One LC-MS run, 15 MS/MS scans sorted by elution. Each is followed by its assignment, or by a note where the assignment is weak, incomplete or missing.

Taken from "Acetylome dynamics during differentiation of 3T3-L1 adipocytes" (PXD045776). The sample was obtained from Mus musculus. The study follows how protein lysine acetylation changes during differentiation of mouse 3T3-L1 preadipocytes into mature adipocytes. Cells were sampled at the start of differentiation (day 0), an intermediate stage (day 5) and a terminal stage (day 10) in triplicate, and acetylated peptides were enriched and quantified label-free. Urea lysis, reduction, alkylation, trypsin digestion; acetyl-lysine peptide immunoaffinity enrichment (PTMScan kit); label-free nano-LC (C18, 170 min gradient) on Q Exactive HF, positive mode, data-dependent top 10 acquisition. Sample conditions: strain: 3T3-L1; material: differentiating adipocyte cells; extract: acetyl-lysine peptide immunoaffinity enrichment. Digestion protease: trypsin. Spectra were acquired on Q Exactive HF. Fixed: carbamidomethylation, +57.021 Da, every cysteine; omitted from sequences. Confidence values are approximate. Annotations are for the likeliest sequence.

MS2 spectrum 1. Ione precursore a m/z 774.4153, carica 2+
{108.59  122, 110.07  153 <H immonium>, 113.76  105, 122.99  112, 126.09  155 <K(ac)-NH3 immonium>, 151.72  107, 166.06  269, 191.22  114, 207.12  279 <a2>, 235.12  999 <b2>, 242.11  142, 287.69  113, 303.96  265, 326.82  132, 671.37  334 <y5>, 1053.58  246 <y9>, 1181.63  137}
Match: PHPYPALTPEQK[Acetyl]K, 85%; else PHPYPALTPEQKK[Acetyl], 5%
The doubt is over which residue is modified.
Precursor mass error: +1.1 ppm | Backbone bonds with an ion: 3 of 12 | Taxon: Mus musculus

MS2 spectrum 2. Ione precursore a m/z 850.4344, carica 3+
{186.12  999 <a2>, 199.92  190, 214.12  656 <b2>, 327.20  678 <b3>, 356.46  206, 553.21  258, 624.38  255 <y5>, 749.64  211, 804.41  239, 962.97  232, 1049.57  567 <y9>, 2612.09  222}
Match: NVIIWGNHSSTQYPDVNHAK[Acetyl]VK, 55%

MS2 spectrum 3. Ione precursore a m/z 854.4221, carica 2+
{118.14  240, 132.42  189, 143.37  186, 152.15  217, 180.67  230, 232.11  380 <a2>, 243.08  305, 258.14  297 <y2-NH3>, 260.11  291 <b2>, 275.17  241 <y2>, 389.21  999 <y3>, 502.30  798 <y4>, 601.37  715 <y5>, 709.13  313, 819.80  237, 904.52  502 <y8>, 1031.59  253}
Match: VCGDSDK[Acetyl]GFVVINQK, 90%
Precursor mass error: -0.1 ppm | Backbone bonds with an ion: 6 of 14 | Taxon: Mus musculus

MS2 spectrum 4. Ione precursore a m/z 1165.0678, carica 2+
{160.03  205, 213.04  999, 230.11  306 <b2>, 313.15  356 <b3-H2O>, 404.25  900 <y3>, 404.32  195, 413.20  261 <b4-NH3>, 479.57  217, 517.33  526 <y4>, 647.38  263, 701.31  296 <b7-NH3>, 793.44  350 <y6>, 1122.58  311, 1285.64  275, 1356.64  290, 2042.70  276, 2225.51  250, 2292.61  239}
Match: QTTVSNSQQAYQEAFEISK[Acetyl]K, 60%

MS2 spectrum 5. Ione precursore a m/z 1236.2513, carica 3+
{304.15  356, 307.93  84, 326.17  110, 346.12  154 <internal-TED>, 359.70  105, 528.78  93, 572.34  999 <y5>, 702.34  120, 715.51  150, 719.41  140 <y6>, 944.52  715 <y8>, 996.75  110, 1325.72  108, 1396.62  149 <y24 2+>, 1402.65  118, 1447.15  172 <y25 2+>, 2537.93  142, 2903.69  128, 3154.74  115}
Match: IITEDELTAQDITECNSNKENSEQPQFPAK[Acetyl]SK, 55%

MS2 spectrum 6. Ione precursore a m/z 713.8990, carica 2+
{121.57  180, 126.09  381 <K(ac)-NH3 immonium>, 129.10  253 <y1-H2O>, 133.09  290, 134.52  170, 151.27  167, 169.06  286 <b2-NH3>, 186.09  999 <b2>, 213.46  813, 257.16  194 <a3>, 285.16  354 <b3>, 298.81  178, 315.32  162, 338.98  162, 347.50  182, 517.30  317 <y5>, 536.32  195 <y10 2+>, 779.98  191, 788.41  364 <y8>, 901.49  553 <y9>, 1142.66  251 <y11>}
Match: GQVAK[Acetyl]LEAALGEAK, 90%
Precursor mass error: +0.5 ppm | Backbone bonds with an ion: 6 of 13 | Taxon: Mus musculus

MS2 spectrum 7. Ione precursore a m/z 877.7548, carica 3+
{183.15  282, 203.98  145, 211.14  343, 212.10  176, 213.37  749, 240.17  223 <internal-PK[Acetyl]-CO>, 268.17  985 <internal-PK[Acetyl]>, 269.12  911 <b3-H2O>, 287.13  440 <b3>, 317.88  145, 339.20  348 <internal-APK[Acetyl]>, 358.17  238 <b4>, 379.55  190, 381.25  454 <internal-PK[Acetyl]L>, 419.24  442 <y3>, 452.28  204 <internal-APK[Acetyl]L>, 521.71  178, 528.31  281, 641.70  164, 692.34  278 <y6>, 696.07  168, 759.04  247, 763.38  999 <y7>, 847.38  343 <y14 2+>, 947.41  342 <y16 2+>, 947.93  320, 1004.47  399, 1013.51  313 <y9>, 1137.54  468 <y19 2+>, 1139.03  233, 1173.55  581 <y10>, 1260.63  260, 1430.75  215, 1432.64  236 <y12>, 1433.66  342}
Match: GTQAPK[Acetyl]LAENFCVCHLATGDMLR, 90%
Precursor mass error: +0.8 ppm | Backbone bonds with an ion: 10 of 22 | Taxon: Mus musculus

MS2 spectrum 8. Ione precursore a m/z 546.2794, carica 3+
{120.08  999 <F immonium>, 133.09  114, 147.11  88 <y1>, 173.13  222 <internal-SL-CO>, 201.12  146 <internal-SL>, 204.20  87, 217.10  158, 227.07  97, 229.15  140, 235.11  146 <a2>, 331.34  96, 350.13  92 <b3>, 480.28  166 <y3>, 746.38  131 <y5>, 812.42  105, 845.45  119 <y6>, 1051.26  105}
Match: FDSLTDLVEHYK[Acetyl]K, 90%
Precursor mass error: +1.2 ppm | Backbone bonds with an ion: 5 of 12 | Taxon: Mus musculus

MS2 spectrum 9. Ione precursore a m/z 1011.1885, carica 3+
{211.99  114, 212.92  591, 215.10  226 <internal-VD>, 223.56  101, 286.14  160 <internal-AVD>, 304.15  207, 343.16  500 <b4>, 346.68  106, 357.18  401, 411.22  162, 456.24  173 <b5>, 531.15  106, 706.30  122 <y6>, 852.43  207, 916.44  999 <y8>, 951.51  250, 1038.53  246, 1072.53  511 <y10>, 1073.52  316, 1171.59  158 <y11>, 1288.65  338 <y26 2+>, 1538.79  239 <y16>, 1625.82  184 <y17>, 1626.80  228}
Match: GAVDIPAAASFK[Acetyl]HVSPAGAAVGVPLSEDEAR, 90%
Precursor mass error: +0.9 ppm | Backbone bonds with an ion: 8 of 30 | Taxon: Mus musculus

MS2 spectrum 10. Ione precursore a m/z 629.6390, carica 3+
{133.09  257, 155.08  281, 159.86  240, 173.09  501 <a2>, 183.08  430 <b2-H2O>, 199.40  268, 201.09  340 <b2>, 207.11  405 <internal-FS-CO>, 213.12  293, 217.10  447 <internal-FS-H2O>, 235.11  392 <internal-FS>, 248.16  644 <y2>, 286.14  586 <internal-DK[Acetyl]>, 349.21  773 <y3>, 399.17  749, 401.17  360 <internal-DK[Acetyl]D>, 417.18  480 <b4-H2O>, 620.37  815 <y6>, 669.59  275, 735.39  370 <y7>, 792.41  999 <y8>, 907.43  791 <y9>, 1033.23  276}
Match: EAFSLFDK[Acetyl]DGDGTITTK, 90%
Precursor mass error: +0.3 ppm | Backbone bonds with an ion: 7 of 16

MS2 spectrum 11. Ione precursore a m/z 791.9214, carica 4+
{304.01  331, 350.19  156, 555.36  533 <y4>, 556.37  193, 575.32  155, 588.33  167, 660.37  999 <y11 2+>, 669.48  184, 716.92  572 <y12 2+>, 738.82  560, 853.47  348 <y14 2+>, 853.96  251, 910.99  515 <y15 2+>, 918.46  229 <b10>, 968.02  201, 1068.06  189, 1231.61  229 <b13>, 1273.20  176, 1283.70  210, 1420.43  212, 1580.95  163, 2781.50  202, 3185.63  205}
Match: KDGSASGTTLLEALDCILPPTRPTDK[Acetyl]PLR, 90%
Precursor mass error: +0.6 ppm | Backbone bonds with an ion: 7 of 28 | Taxon: Mus musculus

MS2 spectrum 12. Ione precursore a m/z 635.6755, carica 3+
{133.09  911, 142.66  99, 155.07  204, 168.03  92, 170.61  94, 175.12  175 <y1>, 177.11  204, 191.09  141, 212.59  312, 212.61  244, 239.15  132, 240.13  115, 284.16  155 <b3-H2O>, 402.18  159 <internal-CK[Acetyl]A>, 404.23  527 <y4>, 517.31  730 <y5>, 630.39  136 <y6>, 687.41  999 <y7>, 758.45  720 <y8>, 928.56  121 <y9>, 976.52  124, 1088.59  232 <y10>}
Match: STLTDSLVCK[Acetyl]AGIIASAR, 90%
Precursor mass error: +0.5 ppm | Backbone bonds with an ion: 8 of 17 | Taxon: Mus musculus

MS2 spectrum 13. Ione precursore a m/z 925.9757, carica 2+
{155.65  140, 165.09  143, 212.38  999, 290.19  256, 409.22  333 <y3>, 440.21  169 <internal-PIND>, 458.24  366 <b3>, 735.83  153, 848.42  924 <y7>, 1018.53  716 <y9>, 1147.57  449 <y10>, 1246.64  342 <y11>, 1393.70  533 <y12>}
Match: TWK[Acetyl]FVEGLPINDFSR, 85%
Precursor mass error: +0.3 ppm | Backbone bonds with an ion: 6 of 14 | Taxon: Mus musculus

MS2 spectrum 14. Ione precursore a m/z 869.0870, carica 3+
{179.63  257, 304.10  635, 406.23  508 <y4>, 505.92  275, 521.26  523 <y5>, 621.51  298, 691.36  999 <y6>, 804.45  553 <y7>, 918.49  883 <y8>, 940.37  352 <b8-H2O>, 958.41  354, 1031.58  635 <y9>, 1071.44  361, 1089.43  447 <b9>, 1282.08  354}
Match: EGNDLYHEMIESGVINLK[Acetyl]DATSK, 90%
Precursor mass error: +0.5 ppm | Backbone bonds with an ion: 7 of 22 | Taxon: Mus musculus

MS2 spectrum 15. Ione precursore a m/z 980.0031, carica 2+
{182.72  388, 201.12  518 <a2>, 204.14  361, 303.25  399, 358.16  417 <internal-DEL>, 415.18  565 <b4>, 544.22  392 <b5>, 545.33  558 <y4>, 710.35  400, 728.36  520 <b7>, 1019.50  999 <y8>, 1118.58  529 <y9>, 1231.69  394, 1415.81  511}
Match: DLADELALVDVMEDK[Acetyl]LK, 85%
Precursor mass error: -0.1 ppm | Backbone bonds with an ion: 6 of 16 | Taxon: Mus musculus